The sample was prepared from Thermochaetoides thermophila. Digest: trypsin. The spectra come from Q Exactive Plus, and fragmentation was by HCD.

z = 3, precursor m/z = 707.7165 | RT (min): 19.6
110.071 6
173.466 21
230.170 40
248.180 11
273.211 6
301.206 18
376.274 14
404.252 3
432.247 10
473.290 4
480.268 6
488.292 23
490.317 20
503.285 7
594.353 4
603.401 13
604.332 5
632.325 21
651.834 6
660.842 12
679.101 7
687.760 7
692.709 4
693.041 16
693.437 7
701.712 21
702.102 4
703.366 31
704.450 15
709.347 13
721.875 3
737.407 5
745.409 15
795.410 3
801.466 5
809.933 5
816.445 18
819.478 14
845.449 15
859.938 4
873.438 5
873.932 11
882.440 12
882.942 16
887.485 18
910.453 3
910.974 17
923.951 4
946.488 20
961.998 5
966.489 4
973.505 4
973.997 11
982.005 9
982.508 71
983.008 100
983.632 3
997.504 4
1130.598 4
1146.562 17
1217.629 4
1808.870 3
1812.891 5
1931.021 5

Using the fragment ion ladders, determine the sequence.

In neutral form, the 3+ precursor at m/z 707.7165 has a mass of 2120.128 Da.

y ions in order from the C-terminus, measured from water plus a proton (19.018):
y1 376.274: +357.256 = K(+229.16)
y2 490.317: +114.043 = N
y3 603.401: +113.084 = L/I
y4 704.450: +101.049 = T
y5 819.478: +115.028 = D
The whole peptide (MH+) lies 1301.66 above the last y ion, matching an unread stretch

b ions in order from the N-terminus, measured from a proton (1.007):
b1 301.206: +300.199 = A with the terminal +229.16
b2 432.247: +131.041 = M
b3 503.285: +71.038 = A
b4 632.325: +129.040 = E
b5 703.366: +71.041 = A
b6 816.445: +113.079 = L/I
b7 887.485: +71.040 = A
b? 1146.562: +259.077 = an unread stretch

Between the cleavages of b 1146.562 and y 819.478, by the precursor mass: 156.10 = R

So far the sequence reads [TMT6plex]-AMAEALA[gap 259.077]RDTLNK[TMT6plex], with masses in place of the unread parts. L is written for L/I.

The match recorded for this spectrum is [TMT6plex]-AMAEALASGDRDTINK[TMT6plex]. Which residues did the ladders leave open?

259.077 Da is SGD, whose residues add up to 259.080.
Total: 2120.130 Da calculated, 2120.128 Da from the precursor.

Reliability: 0.99
Marked peaks: 230.17 is intact tag, 273.21 is a1, 301.21 is b1, 376.27 is y1, 404.25 is a2, 432.25 is b2, 473.29 is y2-17, 488.29 is y6(2+), 490.32 is y2, 503.29 is b3, 603.40 is y3, 604.33 is a4, 632.33 is b4, 651.83 is b11(2+), 701.71 is parent-18(3+), 703.37 is b5, 704.45 is y4, 709.35 is b12(2+), 745.41 is y12(2+), 801.47 is y5-18, 809.93 is y13(2+), 816.45 is b6, 819.48 is y5, 845.45 is y14(2+), 873.44 is b15(2+), 887.49 is b7, 910.97 is y15(2+), 1130.60 is y8-17, 1146.56 is b10, 1217.63 is y9-17